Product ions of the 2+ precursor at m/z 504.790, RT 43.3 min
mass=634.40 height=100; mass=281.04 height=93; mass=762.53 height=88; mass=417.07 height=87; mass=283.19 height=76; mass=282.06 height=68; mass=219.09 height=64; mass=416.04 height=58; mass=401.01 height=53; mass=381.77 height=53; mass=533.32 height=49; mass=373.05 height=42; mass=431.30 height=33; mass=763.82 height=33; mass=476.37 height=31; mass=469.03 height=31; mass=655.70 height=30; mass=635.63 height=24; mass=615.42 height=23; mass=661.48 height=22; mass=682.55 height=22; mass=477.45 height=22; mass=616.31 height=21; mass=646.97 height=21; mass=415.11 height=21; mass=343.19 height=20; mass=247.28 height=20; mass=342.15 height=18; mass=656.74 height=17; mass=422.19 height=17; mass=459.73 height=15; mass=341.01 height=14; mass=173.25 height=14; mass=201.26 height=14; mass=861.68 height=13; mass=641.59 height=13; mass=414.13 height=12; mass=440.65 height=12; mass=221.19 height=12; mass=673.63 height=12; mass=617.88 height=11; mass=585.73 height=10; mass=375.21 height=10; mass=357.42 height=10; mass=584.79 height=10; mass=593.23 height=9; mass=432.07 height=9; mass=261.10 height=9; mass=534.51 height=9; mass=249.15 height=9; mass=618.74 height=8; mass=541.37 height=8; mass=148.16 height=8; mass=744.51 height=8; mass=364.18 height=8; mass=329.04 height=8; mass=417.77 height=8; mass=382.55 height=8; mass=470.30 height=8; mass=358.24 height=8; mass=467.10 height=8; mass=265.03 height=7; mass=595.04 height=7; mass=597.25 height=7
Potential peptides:
  FVKTGKSLE, probability 99%
Chemical formula: C46H77N11O14
Bond coverage: 7 of 8
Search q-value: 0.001
Protein: Glycerol-3-phosphate dehydrogenase [NAD(+)] 1 (gpd1, P21696)
Neutral mass: 1007.565 Da
Specificity: one end was not made by the enzyme
Assigned peaks: {"y6": 634.40, "y7": 762.53, "a2": 219.09, "y7^2": 381.77, "y5": 533.32, "y8^2 or b8^2": 431.30, "y4": 476.37, "b6": 661.48, "b2": 247.28, "b8 or y8": 861.68, "b3": 375.21, "y2": 261.10, "y5 iso1": 534.51, "y1": 148.16, "y7-18": 744.51}

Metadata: The sample comes from Schizosaccharomyces pombe OY26. Recorded for this sample: strain: oy26; material: whole cell lysate; extract: in-gel digest with GluC. Enzyme: Glu-C. Instrument: LTQ Orbitrap Elite, CID. Fragment tolerance: 0.5 m/z.